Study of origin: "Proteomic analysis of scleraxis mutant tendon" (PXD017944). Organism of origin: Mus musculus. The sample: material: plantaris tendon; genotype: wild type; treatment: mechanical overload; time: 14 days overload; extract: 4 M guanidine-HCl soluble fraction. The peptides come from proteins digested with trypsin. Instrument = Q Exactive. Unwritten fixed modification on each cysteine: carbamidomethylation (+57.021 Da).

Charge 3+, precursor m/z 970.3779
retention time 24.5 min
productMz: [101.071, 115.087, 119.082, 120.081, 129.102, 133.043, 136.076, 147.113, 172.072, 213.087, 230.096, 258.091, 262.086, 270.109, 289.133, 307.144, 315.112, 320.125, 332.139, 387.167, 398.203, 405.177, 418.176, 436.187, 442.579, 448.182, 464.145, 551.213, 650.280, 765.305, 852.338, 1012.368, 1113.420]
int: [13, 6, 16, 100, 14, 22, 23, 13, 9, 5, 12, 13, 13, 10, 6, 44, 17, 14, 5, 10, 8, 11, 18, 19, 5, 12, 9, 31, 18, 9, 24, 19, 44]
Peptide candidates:
* DGFQCGPCPDGYTGNGITCSDVDECK - fairly confident
Modified residues: only the fixed ones | Calculated monoisotopic mass: 2908.1044 Da | Precursor error: +2.6 ppm | Backbone bonds with an ion: 11 of 25 | Protein match: Thrombospondin-4 (Thbs4, Q9Z1T2) | Residues: 308-333 | Protein's organism: Mus musculus | Observed mass: 2908.112 Da
Labelled peaks: 101.071: imm(Q), 120.081: imm(F), 129.102: y1-H2O, 133.043: imm(C(cam)), 136.076: imm(Y), 147.113: y1, 172.072: int GN, 213.087: int PD, 230.096: int PC-CO, 258.091: int PC, 262.086: int TC, 270.109: int PDG, 289.133: y2-H2O, 307.144: y2, 315.112: int CGP, 320.125: b3, 418.176: y3-H2O, 436.187: y3, 448.182: b4, 464.145: int TCSD, 551.213: y4, 650.280: y5, 765.305: y6, 852.338: y7, 1012.368: y8, 1113.420: y9